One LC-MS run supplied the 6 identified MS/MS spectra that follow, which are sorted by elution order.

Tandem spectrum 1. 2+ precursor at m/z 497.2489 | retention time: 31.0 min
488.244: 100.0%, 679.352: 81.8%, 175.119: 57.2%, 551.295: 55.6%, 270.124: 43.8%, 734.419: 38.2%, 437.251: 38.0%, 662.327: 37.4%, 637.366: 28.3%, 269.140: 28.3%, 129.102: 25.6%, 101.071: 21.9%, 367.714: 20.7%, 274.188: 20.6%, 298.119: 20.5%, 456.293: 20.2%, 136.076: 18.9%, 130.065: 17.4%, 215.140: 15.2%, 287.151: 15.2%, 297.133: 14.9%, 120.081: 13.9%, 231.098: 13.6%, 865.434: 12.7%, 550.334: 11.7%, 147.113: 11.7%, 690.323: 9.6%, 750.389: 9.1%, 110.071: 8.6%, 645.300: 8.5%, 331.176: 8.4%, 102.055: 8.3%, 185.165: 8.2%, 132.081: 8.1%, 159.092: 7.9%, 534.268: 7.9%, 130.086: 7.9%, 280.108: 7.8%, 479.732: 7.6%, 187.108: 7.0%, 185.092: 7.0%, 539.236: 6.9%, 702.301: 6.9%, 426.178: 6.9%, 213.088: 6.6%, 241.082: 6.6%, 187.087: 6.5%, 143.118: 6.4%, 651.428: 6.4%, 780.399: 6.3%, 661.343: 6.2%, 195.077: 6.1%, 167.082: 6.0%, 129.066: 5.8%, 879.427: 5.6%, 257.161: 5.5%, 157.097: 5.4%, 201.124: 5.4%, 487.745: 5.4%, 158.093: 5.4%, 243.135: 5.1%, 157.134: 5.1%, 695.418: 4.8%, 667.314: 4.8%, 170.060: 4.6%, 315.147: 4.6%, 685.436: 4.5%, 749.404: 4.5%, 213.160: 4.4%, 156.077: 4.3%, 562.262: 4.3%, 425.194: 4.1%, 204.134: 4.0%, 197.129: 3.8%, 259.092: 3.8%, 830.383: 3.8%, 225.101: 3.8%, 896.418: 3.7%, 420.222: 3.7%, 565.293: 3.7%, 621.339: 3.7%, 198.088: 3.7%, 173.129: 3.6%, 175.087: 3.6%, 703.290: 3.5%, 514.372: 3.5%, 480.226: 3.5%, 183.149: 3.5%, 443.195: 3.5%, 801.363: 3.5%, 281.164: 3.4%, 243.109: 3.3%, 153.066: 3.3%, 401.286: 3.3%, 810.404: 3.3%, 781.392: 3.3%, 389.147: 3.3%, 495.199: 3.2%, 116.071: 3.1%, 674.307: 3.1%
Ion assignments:
- y1, 175.12
- y2, 274.19
- y3, 437.25
- y4, 551.30
- y5, 679.35
- y6, 865.43
- b2, 315.15
- y1-NH3, 158.09
- y2-NH3, 257.16
- y3-NH3, 420.22
- y4-NH3, 534.27
- y5-NH3, 662.33
- b2-H2O, 297.13
- b2-NH3, 298.12
- b3-H2O, 425.19
- b3-NH3, 426.18
- b4-H2O, 539.24
- b5-H2O, 702.30
- b5-NH3, 703.29
- b6-H2O, 801.36
- a1, 101.07
- a2, 287.15
- prec-H2O++, 488.24
- internal-QN, 243.11
- Y immonium, 136.08
- W immonium, 159.09
Best candidate: QWQNYVR - almost certain
Modified residues: none
Formula: C45H64N14O12
Calculated monoisotopic mass: 992.4828 Da

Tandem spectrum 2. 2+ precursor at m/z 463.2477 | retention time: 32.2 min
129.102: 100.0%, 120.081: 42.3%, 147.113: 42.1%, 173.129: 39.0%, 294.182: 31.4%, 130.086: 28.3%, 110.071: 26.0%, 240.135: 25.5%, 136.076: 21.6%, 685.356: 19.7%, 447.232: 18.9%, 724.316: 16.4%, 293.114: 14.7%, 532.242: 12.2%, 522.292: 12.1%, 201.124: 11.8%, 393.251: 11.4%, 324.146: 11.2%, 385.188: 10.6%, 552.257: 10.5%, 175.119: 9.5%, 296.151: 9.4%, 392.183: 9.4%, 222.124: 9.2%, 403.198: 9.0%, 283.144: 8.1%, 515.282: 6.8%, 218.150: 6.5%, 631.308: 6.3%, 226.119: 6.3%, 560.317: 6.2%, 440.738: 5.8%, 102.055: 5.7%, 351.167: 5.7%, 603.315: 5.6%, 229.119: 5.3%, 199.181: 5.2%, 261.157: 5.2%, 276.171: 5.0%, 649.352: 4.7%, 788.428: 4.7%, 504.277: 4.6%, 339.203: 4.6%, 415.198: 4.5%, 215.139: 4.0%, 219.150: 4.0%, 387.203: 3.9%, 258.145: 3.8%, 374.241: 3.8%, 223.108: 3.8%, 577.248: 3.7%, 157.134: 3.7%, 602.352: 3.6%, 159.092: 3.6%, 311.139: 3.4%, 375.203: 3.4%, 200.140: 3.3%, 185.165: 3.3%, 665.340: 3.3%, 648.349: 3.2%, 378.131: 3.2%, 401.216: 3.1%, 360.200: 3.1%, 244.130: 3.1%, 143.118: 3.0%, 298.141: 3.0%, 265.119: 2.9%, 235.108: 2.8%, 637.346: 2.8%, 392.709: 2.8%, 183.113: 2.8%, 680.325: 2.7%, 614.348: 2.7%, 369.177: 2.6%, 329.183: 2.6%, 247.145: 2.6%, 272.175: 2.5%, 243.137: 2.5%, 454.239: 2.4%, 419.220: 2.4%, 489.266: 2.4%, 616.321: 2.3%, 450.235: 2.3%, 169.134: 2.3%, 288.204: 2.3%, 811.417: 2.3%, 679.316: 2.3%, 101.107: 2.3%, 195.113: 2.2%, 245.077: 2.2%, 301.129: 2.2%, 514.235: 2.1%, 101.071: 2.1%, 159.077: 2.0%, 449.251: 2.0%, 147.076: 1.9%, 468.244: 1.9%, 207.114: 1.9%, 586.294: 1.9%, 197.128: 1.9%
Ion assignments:
- y1, 147.11
- y2, 261.16
- y3, 374.24
- y4, 489.27
- y5, 602.35
- y6, 788.43
- b2, 324.15
- b4, 552.26
- b5, 665.34
- y1-H2O, 129.10
- y1-NH3, 130.09
- y2-NH3, 244.13
- b3-H2O, 419.22
- a2, 296.15
- a5, 637.35
- prec-H2O++, 454.24
- K immonium, 101.11
- H immonium, 110.07
- W immonium, 159.09
Best candidate: HWLDLNK - almost certain
Modified residues: none
Formula: C43H64N12O11
Calculated monoisotopic mass: 924.4818 Da

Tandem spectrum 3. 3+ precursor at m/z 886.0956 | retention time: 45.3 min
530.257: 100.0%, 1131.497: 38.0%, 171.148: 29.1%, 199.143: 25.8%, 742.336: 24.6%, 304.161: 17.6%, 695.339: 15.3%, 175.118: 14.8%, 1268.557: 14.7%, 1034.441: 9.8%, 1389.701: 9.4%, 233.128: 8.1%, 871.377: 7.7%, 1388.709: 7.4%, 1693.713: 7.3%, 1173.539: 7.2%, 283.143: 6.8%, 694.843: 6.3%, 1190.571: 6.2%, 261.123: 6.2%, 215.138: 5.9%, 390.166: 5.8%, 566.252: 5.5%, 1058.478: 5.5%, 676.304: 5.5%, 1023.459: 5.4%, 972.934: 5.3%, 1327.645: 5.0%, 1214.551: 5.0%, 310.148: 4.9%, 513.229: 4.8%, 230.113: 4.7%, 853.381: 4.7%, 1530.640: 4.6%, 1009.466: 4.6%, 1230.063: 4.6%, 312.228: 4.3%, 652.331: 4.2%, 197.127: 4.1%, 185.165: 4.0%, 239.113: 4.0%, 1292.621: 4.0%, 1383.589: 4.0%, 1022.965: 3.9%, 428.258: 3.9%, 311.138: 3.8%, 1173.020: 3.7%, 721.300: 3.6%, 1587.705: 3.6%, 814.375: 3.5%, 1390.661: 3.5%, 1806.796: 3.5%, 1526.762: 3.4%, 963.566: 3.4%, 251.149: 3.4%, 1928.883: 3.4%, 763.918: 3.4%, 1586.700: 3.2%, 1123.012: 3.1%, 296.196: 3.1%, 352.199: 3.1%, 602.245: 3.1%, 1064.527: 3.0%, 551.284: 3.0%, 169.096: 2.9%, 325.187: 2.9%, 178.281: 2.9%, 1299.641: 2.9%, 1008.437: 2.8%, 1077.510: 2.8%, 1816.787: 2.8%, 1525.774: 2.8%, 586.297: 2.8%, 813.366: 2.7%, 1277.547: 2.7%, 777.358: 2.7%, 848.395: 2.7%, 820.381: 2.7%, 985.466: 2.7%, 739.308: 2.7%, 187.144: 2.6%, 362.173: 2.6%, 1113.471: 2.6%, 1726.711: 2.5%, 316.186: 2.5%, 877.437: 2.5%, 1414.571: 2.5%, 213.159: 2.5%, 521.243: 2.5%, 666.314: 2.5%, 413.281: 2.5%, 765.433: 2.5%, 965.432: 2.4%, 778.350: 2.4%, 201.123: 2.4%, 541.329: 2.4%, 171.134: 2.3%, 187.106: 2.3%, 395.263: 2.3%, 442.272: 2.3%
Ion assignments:
- y1, 175.12
- y2, 304.16
- y4, 530.26
- y6, 742.34
- y7, 871.38
- y8, 1034.44
- y9, 1131.50
- y9++, 566.25
- y10, 1268.56
- y11, 1383.59
- y12, 1530.64
- y13, 1693.71
- y14, 1806.80
- y16++, 1022.97
- y17++, 1058.48
- y19++, 1173.02
- b2, 199.14
- b3, 312.23
- b4, 413.28
- b5, 541.33
- b9, 963.57
- b12, 1388.71
- b13, 1525.77
- y4-NH3, 513.23
- y7-H2O, 853.38
- y9-H2O, 1113.47
- b4-H2O, 395.26
- a2, 171.15
- internal-VL-CO, 185.17
- internal-LT-CO, 187.14
- internal-LT-H2O, 197.13
- internal-VL, 213.16
- internal-LT, 215.14
- internal-TQ, 230.11
- internal-PY-CO, 233.13
- internal-TH, 239.11
- internal-HL, 251.15
- internal-PY, 261.12
- internal-YF-CO, 283.14
- internal-YF, 311.14
- internal-THL, 352.20
- internal-PYE, 390.17
- internal-PYEPD, 602.25
- y16++ isotope, 1023.46
Best candidate: VVLTQATHLYFDHPYEPDPEER - almost certain
Modified residues: none
Formula: C121H174N30O38
Calculated monoisotopic mass: 2655.2605 Da

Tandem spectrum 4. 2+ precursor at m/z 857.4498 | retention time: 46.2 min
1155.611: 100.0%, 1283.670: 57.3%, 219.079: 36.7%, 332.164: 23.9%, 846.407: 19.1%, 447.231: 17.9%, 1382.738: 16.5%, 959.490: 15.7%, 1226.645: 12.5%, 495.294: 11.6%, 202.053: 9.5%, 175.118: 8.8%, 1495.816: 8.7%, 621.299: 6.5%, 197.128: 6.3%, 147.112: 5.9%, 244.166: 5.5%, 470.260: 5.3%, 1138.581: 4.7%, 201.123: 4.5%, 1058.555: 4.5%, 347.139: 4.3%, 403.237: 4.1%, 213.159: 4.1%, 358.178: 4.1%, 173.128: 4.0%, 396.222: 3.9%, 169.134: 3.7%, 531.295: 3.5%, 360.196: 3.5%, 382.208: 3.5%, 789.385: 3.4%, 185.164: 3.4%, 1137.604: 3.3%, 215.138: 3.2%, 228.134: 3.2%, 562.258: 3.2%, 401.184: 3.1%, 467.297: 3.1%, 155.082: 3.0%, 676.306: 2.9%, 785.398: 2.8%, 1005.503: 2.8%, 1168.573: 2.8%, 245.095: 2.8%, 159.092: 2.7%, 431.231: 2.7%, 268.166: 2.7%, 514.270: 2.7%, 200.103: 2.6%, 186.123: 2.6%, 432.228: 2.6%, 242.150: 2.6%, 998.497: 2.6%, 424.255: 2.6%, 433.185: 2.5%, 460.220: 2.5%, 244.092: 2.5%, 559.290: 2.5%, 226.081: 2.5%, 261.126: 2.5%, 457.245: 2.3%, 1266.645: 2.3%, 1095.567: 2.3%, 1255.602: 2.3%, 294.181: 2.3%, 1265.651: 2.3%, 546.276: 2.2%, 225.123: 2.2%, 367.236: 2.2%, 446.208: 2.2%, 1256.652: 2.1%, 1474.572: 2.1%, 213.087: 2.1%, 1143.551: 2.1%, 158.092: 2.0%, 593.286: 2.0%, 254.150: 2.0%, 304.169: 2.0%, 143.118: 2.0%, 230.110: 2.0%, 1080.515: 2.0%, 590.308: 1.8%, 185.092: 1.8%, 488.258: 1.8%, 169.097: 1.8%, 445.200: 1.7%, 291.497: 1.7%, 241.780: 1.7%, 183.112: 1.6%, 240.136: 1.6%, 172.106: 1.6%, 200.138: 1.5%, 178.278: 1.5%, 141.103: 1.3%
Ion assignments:
- y1, 175.12
- y4, 360.20
- y5, 447.23
- y6, 562.26
- y7, 676.31
- y8, 789.39
- y9, 846.41
- y10, 959.49
- y11, 1058.56
- y12, 1155.61
- y13, 1226.65
- y14, 1283.67
- y15, 1382.74
- y16, 1495.82
- b2, 219.08
- b3, 332.16
- b4, 431.23
- b5, 488.26
- b6, 559.29
- y1-NH3, 158.09
- y12-H2O, 1137.60
- y12-NH3, 1138.58
- y14-H2O, 1265.65
- y14-NH3, 1266.65
- b2-CH4SO, 155.08
- b3-CH4SO, 268.17
- b4-CH4SO, 367.24
- b5-CH4SO, 424.26
- b6-CH4SO, 495.29
- a3, 304.17
- a4, 403.24
- a6, 531.30
- internal-AP-CO, 141.10
- internal-AP, 169.10
- internal-PV-CO, 169.13
- internal-LV-CO, 185.16
- internal-PV, 197.13
- internal-LN-CO, 200.14
- internal-LV, 213.16
- internal-LN, 228.13
- internal-M[Oxidation]L, 261.13
Best candidate: AM[Oxidation]LVGAPVIGLNDSGGAR - almost certain
Modified residues: oxidation on M2
Formula: C72H124N22O24S
Calculated monoisotopic mass: 1712.8880 Da

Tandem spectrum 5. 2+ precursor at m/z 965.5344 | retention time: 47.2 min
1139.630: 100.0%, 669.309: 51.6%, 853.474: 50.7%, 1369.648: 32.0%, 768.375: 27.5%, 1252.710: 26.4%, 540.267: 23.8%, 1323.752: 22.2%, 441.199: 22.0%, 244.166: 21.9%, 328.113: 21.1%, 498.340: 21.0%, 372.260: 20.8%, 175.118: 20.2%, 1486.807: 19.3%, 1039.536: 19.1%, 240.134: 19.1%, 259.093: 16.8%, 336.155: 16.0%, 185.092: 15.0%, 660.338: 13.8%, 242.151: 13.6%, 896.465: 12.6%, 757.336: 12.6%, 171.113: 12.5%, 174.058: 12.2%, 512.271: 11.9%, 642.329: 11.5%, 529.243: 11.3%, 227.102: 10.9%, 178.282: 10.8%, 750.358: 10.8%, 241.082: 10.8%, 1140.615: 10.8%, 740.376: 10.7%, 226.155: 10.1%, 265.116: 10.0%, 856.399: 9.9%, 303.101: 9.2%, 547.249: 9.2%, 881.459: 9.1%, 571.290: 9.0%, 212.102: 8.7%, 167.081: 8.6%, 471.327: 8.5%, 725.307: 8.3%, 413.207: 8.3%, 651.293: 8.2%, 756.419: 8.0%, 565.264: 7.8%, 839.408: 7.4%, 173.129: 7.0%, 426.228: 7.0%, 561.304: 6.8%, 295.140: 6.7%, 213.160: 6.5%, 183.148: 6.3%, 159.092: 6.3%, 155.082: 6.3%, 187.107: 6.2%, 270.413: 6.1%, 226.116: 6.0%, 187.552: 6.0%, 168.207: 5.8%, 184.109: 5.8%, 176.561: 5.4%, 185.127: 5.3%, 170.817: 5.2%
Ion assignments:
- y2, 244.17
- y3, 372.26
- y4, 471.33
- y10, 1139.63
- y11, 1252.71
- y12, 1323.75
- y13, 1486.81
- b2, 171.11
- b3, 242.15
- y2-H2O, 226.16
- b7-H2O, 660.34
- internal-PDD, 328.11
- internal-TYA, 336.16
- internal-LPDD, 441.20
- internal-PDDLV, 540.27
- internal-PDDLVE, 669.31
Best candidate: IGATTYALPDDLVEVKPK - almost certain
Modified residues: none
Formula: C88H144N20O28
Calculated monoisotopic mass: 1929.0459 Da

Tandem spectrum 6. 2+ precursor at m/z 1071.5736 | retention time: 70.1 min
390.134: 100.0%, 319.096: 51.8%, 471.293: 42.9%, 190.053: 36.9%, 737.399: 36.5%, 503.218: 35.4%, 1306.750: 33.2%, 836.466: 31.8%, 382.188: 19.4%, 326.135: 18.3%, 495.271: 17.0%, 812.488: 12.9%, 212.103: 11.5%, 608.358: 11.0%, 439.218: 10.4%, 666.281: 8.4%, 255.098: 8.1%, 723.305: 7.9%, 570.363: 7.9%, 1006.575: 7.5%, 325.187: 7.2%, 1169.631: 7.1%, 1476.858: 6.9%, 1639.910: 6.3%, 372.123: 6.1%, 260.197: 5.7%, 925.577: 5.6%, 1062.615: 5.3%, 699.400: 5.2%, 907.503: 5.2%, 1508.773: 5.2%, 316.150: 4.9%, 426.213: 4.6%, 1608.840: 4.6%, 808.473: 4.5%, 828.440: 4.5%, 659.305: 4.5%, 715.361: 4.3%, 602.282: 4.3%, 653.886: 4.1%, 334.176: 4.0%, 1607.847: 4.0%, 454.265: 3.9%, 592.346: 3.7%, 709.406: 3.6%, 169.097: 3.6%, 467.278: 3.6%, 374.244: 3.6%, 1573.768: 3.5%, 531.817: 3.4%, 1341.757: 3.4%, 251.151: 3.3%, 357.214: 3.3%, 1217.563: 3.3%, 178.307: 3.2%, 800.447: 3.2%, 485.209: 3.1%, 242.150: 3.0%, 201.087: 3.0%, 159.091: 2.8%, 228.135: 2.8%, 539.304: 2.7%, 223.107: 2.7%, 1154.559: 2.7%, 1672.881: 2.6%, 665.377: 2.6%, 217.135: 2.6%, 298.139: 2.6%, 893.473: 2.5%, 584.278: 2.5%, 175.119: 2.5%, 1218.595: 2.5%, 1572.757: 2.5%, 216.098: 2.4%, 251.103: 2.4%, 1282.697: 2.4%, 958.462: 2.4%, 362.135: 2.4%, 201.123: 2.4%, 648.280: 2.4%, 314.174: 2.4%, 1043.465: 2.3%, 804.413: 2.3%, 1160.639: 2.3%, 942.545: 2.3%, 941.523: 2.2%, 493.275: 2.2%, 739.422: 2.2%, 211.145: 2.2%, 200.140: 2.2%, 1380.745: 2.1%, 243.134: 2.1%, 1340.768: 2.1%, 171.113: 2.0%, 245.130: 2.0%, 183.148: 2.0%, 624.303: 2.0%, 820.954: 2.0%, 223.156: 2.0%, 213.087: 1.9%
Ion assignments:
- y2, 260.20
- y3, 374.24
- y4, 471.29
- y5, 570.36
- y6, 699.40
- y7, 812.49
- y8, 925.58
- y9, 1062.62
- y9++, 531.82
- y11, 1306.75
- y11++, 653.89
- y13, 1476.86
- y14, 1639.91
- b1, 190.05
- b2, 319.10
- b3, 390.13
- b4, 503.22
- b5, 666.28
- b6, 723.31
- b10, 1217.56
- b13, 1572.76
- y3-NH3, 357.21
- y4-NH3, 454.27
- b2-CH4SO, 255.10
- b3-CH4SO, 326.14
- b3-H2O, 372.12
- b4-CH4SO, 439.22
- b4-H2O, 485.21
- b5-CH4SO, 602.28
- b5-H2O, 648.28
- b6-CH4SO, 659.31
- b13-CH4SO, 1508.77
- b14-CH4SO, 1607.85
- a3, 362.14
- internal-GI, 171.11
- internal-IP-CO, 183.15
- internal-NL-CO, 200.14
- internal-EA, 201.09
- internal-IP, 211.15
- internal-PN, 212.10
- internal-PF-CO, 217.14
- internal-HI-CO, 223.16
- internal-NL, 228.14
- internal-LE, 243.13
- internal-PF, 245.13
- internal-HI, 251.15
- internal-EAL, 314.17
- internal-PNL, 325.19
- internal-LYG, 334.18
- internal-PFH, 382.19
- internal-HILE, 493.28
- internal-IPFH, 495.27
- internal-PFHIL, 608.36
- internal-PFHILE, 737.40
- b13 isotope, 1573.77
- b14-CH4SO isotope, 1608.84
Best candidate: [Acetyl]-M[Oxidation]EALYGIPFHILEVPNLK - almost certain
Modified residues: acetylation on the N-terminus and oxidation on M1
Formula: C101H156N22O27S
Calculated monoisotopic mass: 2141.1231 Da

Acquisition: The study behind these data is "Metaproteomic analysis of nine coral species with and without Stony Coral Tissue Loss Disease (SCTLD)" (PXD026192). Recorded for this sample: organism: Meandrina meandrites; material: coral nubbin (tissue with skeleton). Proteins were proteolysed with trypsin. The instrument in this experiment was Orbitrap Fusion Lumos.